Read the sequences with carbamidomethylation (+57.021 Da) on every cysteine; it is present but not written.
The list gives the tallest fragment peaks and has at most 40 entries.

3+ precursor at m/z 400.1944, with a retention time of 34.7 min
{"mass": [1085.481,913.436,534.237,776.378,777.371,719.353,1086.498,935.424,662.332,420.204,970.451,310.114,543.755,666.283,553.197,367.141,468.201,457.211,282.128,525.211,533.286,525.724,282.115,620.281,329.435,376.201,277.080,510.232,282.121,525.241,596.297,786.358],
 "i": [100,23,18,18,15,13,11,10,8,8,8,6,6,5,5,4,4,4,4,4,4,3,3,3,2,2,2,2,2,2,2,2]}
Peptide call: LDGHGGELMNR
Chance of being right: 0.99
Mods: none
Molecular formula: C48H79N17O17S
Calculated mass: 1197.5561 Da
Precursor error: +4.4 ppm
Matched intensity: 71%
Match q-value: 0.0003
Neutral mass: 1197.561 Da
Residues the ladder does not order: M9-R11
Identified fragments: 1085.48 [y10]; 913.44 [y8]; 534.24 [y10-H2O^2]; 776.38 [y7]; 719.35 [y6]; 662.33 [y5]; 420.20 [y3]; 970.45 [y9]; 310.11 [internal DGH]; 666.28 [b7]; 457.21 [y8^2]; 533.29 [y4]

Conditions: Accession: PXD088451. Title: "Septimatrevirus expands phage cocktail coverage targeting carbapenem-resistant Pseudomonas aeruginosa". Proteins were subjected to digestion with trypsin. The experiment used timsTOF HT as its mass spectrometer.